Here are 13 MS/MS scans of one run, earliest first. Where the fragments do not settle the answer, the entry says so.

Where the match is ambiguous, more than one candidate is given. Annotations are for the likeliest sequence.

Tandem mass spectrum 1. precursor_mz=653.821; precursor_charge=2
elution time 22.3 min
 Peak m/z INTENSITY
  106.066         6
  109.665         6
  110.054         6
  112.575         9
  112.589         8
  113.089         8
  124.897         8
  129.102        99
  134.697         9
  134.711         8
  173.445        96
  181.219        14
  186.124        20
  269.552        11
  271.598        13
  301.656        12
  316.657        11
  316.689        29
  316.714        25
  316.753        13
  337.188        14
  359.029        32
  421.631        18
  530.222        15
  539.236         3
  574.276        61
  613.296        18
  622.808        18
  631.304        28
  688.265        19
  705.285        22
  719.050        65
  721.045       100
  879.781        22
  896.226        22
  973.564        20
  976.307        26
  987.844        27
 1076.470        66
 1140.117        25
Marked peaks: no assignments
Likeliest peptide: unknown

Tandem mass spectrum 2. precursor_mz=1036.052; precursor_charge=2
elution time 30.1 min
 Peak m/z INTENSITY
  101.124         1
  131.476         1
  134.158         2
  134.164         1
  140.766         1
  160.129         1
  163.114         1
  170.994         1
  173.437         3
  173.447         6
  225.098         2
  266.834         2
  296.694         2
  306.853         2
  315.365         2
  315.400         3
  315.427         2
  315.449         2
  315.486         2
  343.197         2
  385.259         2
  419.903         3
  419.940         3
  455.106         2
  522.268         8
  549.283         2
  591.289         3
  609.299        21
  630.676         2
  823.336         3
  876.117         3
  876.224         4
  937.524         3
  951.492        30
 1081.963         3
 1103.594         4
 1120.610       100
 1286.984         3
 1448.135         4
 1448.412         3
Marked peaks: no assignments
Likeliest peptide: unassigned

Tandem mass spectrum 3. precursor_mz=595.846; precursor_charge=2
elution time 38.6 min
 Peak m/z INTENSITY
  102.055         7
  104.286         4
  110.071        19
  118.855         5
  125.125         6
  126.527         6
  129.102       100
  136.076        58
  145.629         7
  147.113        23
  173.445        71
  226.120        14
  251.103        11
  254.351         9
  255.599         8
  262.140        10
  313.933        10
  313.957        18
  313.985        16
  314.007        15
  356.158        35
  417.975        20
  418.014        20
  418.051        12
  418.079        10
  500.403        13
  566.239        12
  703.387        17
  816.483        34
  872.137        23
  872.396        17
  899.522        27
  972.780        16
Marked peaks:
y1 +K: 147.113
y2 +D: 262.140
y8: 816.483
b7: 703.387
y1-H2O: 129.102
y9-CH4SO: 899.522
Likeliest peptide: KVM[Oxidation]AGSLLLDK (90%)
Theoretical neutral mass: 1189.6740 Da; Bond coverage: 4 of 10; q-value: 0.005; Protein: Cytoplasmic FMR1-interacting protein 1 (CYFIP1, Q7L576); Location: 715-725

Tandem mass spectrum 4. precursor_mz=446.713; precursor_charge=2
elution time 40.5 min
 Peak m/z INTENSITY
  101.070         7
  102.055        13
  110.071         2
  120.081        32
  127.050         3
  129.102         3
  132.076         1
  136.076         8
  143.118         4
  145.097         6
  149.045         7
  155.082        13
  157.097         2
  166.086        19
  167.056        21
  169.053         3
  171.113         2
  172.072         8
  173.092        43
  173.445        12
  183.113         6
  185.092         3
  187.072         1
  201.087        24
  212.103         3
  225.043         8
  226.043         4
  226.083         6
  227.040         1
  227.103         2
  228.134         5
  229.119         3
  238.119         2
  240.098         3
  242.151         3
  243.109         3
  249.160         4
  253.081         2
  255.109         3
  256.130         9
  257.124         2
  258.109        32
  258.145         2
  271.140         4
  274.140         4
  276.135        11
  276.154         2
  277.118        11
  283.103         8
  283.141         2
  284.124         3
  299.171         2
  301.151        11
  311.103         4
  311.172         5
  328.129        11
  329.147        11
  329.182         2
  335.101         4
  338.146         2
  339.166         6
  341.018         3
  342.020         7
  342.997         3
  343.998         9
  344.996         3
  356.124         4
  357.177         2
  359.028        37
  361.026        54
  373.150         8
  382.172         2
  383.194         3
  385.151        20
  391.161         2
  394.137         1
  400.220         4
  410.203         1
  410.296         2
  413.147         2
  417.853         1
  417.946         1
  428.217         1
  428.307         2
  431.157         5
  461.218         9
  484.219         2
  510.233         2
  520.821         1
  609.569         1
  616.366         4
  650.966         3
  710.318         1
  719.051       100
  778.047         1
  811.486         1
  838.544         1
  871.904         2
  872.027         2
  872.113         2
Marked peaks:
y1 +F: 166.086
b2 +AE: 201.087
b3 +G: 258.109
b4 +A: 329.147
b5 +V: 428.217
y2-H2O: 276.135
y2-NH3: 277.118
y3-NH3: 391.161
b3-H2O: 240.098
b5-H2O: 410.203
b8-NH3: 710.318
a2: 173.092
a4: 301.151
a5: 400.220
internal-GAV: 228.134
internal-VGN: 271.140
internal-EGAV: 357.177
Imm-Q: 101.070
Imm-E: 102.055
Imm-F: 120.081
Likeliest peptide: AEGAVGNQF (85%)
Theoretical neutral mass: 891.4086 Da; Bond coverage: 5 of 8; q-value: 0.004; Protein: Alpha-mannosidase 2C1 (MAN2C1, Q9NTJ4); Location: 718-726

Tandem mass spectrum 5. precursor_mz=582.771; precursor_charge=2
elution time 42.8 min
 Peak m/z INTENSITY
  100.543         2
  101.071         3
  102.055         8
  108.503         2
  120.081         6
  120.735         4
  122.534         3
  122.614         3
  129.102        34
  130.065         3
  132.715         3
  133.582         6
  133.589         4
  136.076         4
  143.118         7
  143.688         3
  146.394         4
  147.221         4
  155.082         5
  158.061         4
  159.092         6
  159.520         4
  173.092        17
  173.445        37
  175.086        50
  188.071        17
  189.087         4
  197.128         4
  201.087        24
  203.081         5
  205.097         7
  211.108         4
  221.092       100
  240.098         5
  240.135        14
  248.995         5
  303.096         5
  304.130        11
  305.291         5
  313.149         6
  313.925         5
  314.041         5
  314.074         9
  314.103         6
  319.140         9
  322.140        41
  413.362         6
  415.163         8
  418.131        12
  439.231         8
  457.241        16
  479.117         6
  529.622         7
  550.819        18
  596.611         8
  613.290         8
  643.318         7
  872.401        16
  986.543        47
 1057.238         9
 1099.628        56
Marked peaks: no assignments
Likeliest peptide: not identified

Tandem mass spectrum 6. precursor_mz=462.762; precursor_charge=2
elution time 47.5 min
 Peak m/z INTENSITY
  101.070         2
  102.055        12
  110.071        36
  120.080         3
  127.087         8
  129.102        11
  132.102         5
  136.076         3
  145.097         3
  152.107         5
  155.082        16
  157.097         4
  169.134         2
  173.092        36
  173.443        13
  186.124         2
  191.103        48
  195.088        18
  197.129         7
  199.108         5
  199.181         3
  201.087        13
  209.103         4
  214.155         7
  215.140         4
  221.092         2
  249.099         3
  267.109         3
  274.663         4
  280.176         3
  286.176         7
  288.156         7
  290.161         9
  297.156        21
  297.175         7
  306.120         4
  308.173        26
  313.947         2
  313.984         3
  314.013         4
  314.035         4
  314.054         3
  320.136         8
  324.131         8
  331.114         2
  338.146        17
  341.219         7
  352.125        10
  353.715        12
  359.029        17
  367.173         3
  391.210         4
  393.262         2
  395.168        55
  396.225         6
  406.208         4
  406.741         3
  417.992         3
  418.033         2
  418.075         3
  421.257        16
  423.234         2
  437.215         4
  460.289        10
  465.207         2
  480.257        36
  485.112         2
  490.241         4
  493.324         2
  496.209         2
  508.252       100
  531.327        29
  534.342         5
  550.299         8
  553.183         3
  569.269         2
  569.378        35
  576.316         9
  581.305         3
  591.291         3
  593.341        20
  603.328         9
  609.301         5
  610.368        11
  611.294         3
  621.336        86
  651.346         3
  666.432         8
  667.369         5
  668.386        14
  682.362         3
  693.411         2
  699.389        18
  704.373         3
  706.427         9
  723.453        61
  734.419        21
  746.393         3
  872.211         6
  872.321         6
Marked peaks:
y2 +TA: 191.103
b2 +AE: 201.087
b3 +H: 338.146
b4 +G: 395.168
b5 +L: 508.252
b6 +L: 621.336
b7 +L: 734.419
y3-H2O: 286.176
y7-H2O: 706.427
y7-H2O 2+: 353.715
b3-H2O: 320.136
b5-H2O: 490.241
b6-H2O: 603.328
a2: 173.092
a4: 367.173
a5: 480.257
a6: 593.341
internal-HG: 195.088
internal-LT-H2O: 197.129
internal-LT: 215.140
internal-EH-H2O: 249.099
internal-EH: 267.109
internal-EHG-H2O: 306.120
internal-HGL: 308.173
internal-EHG: 324.131
internal-HGLL: 421.257
internal-EHGL: 437.215
Imm-E: 102.055
Imm-H: 110.071
Likeliest peptide: AEHGLLLTA (95%)
Theoretical neutral mass: 923.5076 Da; Bond coverage: 6 of 8; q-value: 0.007; Protein: Obscurin-like protein 1 (OBSL1, O75147); Location: 65-73

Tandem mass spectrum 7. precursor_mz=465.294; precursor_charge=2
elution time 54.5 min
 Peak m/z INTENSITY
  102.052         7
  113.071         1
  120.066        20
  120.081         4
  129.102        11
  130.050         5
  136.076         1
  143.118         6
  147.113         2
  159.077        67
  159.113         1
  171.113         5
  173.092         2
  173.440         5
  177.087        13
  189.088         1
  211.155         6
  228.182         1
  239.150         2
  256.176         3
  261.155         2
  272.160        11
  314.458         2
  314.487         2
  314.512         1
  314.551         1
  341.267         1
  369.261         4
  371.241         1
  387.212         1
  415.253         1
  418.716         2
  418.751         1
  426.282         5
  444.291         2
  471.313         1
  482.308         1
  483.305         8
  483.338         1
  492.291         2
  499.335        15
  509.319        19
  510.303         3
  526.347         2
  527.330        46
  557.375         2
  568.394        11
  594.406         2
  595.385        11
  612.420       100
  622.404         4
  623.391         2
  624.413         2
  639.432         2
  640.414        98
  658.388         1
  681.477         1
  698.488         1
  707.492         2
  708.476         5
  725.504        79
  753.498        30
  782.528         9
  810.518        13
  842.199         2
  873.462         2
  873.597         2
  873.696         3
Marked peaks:
y1 +T: 120.066
y2 +G: 177.087
b2 +RV: 256.176
b3 +I: 369.261
b4 +G: 426.282
b5 +T: 527.330
b6 +L: 640.414
b7 +L: 753.498
b8 +G: 810.518
y2-H2O: 159.077
y3-H2O: 272.160
b2-NH3: 239.150
b5-H2O: 509.319
b5-NH3: 510.303
b6-H2O: 622.404
b6-NH3: 623.391
a2: 228.182
a3: 341.267
a5: 499.335
a6: 612.420
a7: 725.504
a8: 782.528
internal-IG-CO: 143.118
internal-IG: 171.113
Likeliest peptide: RVIGTLLGT (98%)
Theoretical neutral mass: 928.5706 Da; Bond coverage: 7 of 8; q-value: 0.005; Protein: Eukaryotic translation initiation factor 3 subunit F (EIF3F, O00303); Location: 115-123

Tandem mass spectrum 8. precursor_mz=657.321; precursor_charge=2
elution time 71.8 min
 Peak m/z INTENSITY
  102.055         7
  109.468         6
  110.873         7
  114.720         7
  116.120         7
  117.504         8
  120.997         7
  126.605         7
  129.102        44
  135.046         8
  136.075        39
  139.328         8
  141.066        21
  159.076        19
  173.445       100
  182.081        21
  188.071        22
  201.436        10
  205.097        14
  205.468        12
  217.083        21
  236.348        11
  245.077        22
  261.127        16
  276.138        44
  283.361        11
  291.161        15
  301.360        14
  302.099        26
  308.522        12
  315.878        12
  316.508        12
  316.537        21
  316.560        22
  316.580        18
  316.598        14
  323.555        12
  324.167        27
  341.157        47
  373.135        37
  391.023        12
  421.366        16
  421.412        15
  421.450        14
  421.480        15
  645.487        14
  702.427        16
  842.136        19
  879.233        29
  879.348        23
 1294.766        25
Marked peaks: no assignments
Likeliest peptide: no reliable match

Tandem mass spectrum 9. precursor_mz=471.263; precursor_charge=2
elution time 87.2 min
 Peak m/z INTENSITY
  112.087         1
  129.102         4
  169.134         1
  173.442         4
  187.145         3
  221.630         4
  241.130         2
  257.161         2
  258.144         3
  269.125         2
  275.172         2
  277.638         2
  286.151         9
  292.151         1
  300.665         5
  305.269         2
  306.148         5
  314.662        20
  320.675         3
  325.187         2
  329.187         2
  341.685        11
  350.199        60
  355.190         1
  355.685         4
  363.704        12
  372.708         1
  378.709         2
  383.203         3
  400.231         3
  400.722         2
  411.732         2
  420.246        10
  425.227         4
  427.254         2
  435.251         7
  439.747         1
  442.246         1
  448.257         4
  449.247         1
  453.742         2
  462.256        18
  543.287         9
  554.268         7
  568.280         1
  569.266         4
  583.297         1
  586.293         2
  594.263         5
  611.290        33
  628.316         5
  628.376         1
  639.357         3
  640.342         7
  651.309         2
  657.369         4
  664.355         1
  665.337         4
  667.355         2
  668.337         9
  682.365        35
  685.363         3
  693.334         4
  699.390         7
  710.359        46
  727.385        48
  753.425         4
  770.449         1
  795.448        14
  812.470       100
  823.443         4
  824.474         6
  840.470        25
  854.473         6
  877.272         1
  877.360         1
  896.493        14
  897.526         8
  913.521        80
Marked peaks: no assignments
Likeliest peptide: no confident match

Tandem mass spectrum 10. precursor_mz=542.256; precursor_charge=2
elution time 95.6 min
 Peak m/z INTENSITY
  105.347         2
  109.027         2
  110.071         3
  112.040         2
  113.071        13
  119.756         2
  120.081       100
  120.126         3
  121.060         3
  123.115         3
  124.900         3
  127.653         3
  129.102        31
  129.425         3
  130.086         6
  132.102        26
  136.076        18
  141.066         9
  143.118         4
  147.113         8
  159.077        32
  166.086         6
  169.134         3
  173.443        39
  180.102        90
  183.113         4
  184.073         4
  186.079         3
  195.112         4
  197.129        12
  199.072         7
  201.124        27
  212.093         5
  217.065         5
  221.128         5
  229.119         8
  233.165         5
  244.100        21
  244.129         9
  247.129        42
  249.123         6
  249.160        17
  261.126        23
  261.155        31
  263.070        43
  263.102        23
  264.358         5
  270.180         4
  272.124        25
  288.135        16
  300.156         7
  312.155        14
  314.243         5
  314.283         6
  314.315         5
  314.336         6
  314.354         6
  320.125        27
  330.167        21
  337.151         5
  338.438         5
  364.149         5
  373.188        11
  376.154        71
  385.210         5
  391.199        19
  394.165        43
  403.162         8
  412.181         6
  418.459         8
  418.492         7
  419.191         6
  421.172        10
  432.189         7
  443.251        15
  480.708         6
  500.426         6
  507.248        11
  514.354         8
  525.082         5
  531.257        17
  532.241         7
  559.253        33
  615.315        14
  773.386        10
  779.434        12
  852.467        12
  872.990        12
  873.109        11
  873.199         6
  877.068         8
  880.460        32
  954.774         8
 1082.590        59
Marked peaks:
y1 +L: 132.102
y2 +D: 247.129
y3 +M[Oxidation]: 394.165
y4 +L: 507.248
b2 +GT: 159.077
b4 +FD: 421.172
y2-H2O: 229.119
y3-CH4SO: 330.167
y3-H2O: 376.154
y4-CH4SO: 443.251
b2-H2O: 141.066
b3-H2O: 288.135
b4-H2O: 403.162
b6-H2O: 559.253
b8-CH4SO: 773.386
internal-GVL: 270.180
internal-DGV: 272.124
internal-FDG: 320.125
internal-TFD: 364.149
internal-DGVL: 385.210
internal-FDGV: 419.191
Imm-F: 120.081
Likeliest peptide: GTFDGVLM[Oxidation]DL (98%)
Theoretical neutral mass: 1082.4954 Da; Bond coverage: 6 of 9; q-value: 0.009

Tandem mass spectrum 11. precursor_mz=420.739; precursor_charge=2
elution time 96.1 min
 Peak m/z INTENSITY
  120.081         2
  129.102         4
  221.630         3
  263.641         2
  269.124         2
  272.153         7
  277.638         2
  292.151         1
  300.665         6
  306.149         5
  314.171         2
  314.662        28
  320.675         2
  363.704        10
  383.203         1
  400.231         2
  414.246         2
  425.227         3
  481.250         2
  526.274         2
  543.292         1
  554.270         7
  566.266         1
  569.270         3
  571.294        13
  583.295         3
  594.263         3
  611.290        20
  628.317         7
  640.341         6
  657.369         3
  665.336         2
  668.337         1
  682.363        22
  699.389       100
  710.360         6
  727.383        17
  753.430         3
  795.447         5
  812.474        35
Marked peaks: no assignments
Likeliest peptide: unidentified

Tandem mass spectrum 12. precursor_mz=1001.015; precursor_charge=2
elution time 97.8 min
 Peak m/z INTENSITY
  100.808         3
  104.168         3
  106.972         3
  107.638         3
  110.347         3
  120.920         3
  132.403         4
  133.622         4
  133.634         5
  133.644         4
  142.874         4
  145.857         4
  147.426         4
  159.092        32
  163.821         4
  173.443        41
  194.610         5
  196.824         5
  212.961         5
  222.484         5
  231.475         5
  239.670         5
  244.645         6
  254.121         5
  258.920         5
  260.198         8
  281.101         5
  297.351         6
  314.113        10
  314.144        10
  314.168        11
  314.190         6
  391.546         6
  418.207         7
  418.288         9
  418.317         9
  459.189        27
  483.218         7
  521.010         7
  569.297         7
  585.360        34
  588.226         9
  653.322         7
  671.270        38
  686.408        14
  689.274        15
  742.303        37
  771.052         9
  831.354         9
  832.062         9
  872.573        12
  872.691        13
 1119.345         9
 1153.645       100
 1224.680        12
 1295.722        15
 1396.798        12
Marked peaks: no assignments
Likeliest peptide: not identified

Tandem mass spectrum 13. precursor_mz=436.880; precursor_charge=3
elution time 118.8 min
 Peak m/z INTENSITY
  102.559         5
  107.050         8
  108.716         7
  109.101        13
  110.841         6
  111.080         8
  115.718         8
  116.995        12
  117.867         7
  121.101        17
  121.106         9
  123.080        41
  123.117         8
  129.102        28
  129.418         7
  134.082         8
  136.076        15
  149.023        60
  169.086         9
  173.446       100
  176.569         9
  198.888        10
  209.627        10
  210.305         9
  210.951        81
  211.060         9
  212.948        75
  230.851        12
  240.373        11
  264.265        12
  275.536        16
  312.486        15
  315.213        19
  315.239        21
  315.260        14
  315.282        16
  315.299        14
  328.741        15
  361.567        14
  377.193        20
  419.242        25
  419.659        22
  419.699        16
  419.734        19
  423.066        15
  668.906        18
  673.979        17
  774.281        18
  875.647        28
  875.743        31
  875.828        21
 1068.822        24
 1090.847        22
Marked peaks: no assignments
Likeliest peptide: no peptide assigned

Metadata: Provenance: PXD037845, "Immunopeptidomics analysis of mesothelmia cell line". Species: Homo sapiens. HLA class I immunopeptidome of a patient-derived epithelioid mesothelioma cell line, explored to find candidate tumor antigens (cancer testis antigens, endogenous retrovirus-derived and modified peptides) for vaccines. HLA-I peptides were immunoprecipitated from one cell line and fractionated into 10 pooled RP-HPLC fractions, each analysed by LC-MS/MS. Keep in mind that nobody digested this sample with a protease before measuring it. Recorded on Orbitrap Fusion.